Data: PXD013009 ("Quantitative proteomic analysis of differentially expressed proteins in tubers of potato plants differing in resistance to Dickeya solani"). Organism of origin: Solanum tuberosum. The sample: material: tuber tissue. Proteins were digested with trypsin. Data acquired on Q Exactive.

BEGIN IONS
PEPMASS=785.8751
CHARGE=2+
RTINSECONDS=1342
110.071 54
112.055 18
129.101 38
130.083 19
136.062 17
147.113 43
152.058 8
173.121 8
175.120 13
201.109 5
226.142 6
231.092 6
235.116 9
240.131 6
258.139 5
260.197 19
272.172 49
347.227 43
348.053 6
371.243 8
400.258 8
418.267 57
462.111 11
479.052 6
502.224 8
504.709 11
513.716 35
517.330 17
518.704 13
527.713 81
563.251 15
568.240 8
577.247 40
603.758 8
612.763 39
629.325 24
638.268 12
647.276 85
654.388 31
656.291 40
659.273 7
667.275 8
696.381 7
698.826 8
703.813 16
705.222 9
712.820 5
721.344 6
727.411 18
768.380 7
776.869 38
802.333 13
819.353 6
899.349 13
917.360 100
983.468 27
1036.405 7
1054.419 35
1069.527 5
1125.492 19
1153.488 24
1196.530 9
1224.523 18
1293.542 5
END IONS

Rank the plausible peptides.
EESRGNEDHVASIK - very strong

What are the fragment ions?
* 110.071 = immonium H
* 129.101 = y1-H2O
* 147.113 = y1
* 260.197 = y2
* 347.227 = y3
* 400.258 = y4-H2O
* 418.267 = y4
* 502.224 = b4
* 517.330 = y5
* 518.704 = b9-H2O²⁺
* 527.713 = b9²⁺
* 568.240 = b10-H2O²⁺
* 577.247 = b10²⁺
* 603.758 = b11-H2O²⁺
* 612.763 = b11²⁺
* 647.276 = b12-H2O²⁺
* 654.388 = y6
* 703.813 = b13-H2O²⁺
* 712.820 = b13²⁺
* 776.869 = precursor-H2O²⁺
* 802.333 = b7
* 899.349 = b8-H2O
* 917.360 = b8
* 1036.405 = b9-H2O
* 1054.419 = b9
* 1069.527 = y10
* 1125.492 = a10
* 1153.488 = b10
* 1196.530 = a11
* 1224.523 = b11
* 1293.542 = b12-H2O

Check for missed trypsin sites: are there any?
Missed after R4; count 1.

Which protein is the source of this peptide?
14-3-3-like protein 16R (P93784), residues 74 to 87 (other genes whose proteins hold it: 7).

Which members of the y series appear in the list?
y1, y2, y3, y4, y5, y6 and y10.

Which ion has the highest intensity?
m/z 917.360 corresponds to b8, i.e. the first 8 residues (EESRGNED), charge 1+.